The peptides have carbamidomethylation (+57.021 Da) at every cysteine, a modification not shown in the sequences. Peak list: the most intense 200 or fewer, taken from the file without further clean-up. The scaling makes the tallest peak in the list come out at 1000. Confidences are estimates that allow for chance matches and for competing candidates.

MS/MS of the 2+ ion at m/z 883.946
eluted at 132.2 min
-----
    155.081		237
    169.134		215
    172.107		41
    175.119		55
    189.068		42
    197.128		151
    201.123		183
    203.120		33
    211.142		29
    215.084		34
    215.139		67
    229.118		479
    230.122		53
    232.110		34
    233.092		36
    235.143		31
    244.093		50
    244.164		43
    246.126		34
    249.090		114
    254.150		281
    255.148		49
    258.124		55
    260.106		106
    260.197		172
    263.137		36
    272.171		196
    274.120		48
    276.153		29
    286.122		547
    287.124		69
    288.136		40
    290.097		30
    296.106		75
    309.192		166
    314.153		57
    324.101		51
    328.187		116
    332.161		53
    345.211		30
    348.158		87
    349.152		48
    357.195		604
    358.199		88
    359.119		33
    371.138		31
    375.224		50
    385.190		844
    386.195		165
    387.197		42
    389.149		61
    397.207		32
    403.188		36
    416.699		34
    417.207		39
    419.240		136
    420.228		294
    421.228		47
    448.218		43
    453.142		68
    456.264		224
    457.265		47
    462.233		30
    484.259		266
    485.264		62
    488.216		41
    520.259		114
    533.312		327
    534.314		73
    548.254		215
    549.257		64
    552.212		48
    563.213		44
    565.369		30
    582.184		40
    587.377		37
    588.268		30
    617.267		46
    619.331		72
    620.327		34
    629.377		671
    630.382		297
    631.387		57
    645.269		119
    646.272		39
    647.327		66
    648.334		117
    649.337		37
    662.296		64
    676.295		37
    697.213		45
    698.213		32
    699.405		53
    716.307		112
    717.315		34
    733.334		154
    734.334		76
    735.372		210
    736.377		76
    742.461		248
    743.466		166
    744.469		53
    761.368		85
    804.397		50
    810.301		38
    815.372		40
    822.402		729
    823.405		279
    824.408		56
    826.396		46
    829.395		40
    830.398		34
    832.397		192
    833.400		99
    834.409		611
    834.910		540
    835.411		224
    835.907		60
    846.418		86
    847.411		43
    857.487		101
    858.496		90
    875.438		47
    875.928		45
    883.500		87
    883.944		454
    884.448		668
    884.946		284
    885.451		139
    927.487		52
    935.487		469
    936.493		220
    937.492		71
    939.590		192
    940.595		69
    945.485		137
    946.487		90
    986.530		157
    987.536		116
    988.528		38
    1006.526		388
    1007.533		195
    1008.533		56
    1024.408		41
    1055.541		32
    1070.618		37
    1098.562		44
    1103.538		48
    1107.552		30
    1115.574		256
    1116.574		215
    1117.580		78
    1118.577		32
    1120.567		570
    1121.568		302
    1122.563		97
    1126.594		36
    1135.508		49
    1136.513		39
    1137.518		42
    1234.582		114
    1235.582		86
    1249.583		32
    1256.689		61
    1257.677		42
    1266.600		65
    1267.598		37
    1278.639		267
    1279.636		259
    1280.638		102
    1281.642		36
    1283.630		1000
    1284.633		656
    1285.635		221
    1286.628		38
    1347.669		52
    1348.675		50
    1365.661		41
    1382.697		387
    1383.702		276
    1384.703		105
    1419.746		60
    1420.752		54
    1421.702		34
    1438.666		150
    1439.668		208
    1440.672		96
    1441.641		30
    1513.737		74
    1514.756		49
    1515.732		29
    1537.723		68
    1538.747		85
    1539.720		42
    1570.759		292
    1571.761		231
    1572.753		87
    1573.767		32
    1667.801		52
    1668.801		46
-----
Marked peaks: 260.20 is y2+ +LK, 420.23 is y3+ +C, 533.31 is y4+ +L, 648.33 is y5+ +D, 735.37 is y6+ +S, 822.40 is y7+ +S, 935.49 is y8+ +I, 1006.53 is y9+ +A, 1120.57 is y10+ +N, 1283.63 is y11+ +Y, 1382.70 is y12+ +V, 1513.74 is y13+ +M, 1570.76 is y14+ +G, 1667.80 is y15+ +P, 834.41 is y15++, 197.13 is b2+ +VP, 254.15 is b3+ +G, 385.19 is b4+ +M, 484.26 is b5+ +V, 647.33 is b6+ +Y, 761.37 is b7+ +N, 832.40 is b8+ +A, 945.49 is b9+ +I, 1234.58 is b12+ +SSD, 1347.67 is b13+ +L, 804.40 is y7-H2O+, 1103.54 is y10-NH3+, 1266.60 is y11-NH3+, 1365.66 is y12-NH3+, 815.37 is b8-NH3+, 169.13 is a2+, 456.26 is a5+, 619.33 is a6+, 875.44 is precursor-NH3++, 883.94 is precursor++, 155.08 is int(PG), 189.07 is int(GM), 201.12 is int(IS), 229.12 is int(DL), 235.14 is int(VY-CO), 246.13 is int(LC-CO), 263.14 is int(VY), 274.12 is int(LC), 286.12 is int(PGM), 288.14 is int(GMV), 290.10 is int(SSD), 349.15 is int(YNA), 389.15 is int(DLC), 448.22 is int(VYNA), 462.23 is int(YNAI), 548.25 is int(PGMVY), 662.30 is int(PGMVYN), 230.12 is int(DL) 13C, 287.12 is int(PGM) 13C, 386.20 is b4+ 13C, 387.20 is b4+ 13C2, 421.23 is y3+ 13C, 457.27 is a5+ 13C, 485.26 is b5+ 13C, 534.31 is y4+ 13C, 549.26 is int(PGMVY) 13C, 649.34 is y5+ 13C, 736.38 is y6+ 13C, 823.41 is y7+ 13C, 824.41 is y7+ 13C2, 833.40 is b8+ 13C, 834.91 is y15++ 13C, 835.41 is y15++ 13C2, 835.91 is y15++ 13C3, 884.45 is precursor++ 13C, 884.95 is precursor++ 13C2, 885.45 is precursor++ 13C3, 936.49 is y8+ 13C, 937.49 is y8+ 13C2, 946.49 is b9+ 13C, 1007.53 is y9+ 13C, 1008.53 is y9+ 13C2, 1121.57 is y10+ 13C, 1122.56 is y10+ 13C2, 1235.58 is b12+ 13C, 1267.60 is y11-NH3+ 13C, 1284.63 is y11+ 13C, 1285.64 is y11+ 13C2, 1286.63 is y11+ 13C3, 1348.68 is b13+ 13C, 1383.70 is y12+ 13C, 1384.70 is y12+ 13C2, 1571.76 is y14+ 13C, 1572.75 is y14+ 13C2, 1573.77 is y14+ 13C3, 1668.80 is y15+ 13C
Proposed peptide: VPGMVYNAISSDLCLK (almost certain, 99%)
Molecular formula: C77H127N19O24S2; Calculated monoisotopic mass: 1765.8743 Da; Backbone bonds with an ion: 14 of 15; Source protein: Signal peptidase I (lepB, O67088); Position in protein: 151-166; Measured neutral mass: 1765.877 Da; Stretches of unproven order: L15-K16
Another precursor seems to contribute: MKPQQVLGPFIEEVQNNPNIEVK [z=3] - 357.20 is b3+, 375.22 is y3+, 699.41 is y6+, 927.49 is y8+, 1055.54 is y9+

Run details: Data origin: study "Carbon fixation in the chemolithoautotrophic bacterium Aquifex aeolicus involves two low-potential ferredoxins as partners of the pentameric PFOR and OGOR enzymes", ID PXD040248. The sample material stems from Aquifex aeolicus. Digestion was done with trypsin. MS2 spectra: HCD, acquired on Q Exactive.